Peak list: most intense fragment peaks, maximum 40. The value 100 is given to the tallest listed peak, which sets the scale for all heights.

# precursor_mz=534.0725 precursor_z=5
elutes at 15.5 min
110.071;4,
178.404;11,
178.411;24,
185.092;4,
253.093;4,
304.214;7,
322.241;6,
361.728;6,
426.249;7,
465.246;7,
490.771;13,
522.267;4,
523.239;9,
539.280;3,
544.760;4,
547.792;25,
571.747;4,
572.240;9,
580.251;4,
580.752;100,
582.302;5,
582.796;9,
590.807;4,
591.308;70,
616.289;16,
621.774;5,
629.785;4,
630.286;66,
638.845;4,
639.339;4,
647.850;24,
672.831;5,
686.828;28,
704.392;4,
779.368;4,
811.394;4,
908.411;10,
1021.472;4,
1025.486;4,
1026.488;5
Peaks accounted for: y2++ +RK[TMTpro] at 304.21, y3++ +D at 361.73, y4++ +E at 426.25, y5++ +E at 490.77, y6++ +N at 547.79, y7++ +S at 591.31, y8++ +L at 647.85, y9++ +L at 704.39, b1 +[TMTpro]-C[Carbamidomethyl] at 465.25, b2 +G at 522.27, b4 +QE at 779.37, b5 +E at 908.41, b6++ +H at 523.24, b7++ +D at 580.75, b8++ +V at 630.29, b9++ +L at 686.83, y6-NH3++ at 539.28, y7-H2O++ at 582.30, y7-NH3++ at 582.80, y8-H2O++ at 638.85, y8-NH3++ at 639.34, b7-H2O++ at 571.75, b7-NH3++ at 572.24, b8-NH3++ at 621.77, int(HD) at 253.09, imm(H) at 110.07
Sequence: [TMTpro]-C[Carbamidomethyl]GQEEHDVLLSNEEDRK[TMTpro]
How sure: 0.99
Elemental formula: C98[13C]14H182N28[15N]4O40S
Monoisotopic mass: 2665.3263 Da
Precursor error: -0.1 ppm
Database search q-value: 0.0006
Protein: Testin (TES, Q9UGI8)
Protein's organism: Homo sapiens

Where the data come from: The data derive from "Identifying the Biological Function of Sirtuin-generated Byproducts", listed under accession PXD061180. The biological source of the sample is Homo sapiens. Conditions of this sample: strain: HCT116; material: cell lysate; extract: soluble fraction after 48-58 °C heat gradient; multiplexed treatments: water control, O-acetyl-ADP-ribose, ADP-ribose, nicotinamide, NAD, AMP (1 mM each). Proteolysis: trypsin. The instrument in this experiment was Orbitrap Fusion Lumos; ions were fragmented by HCD.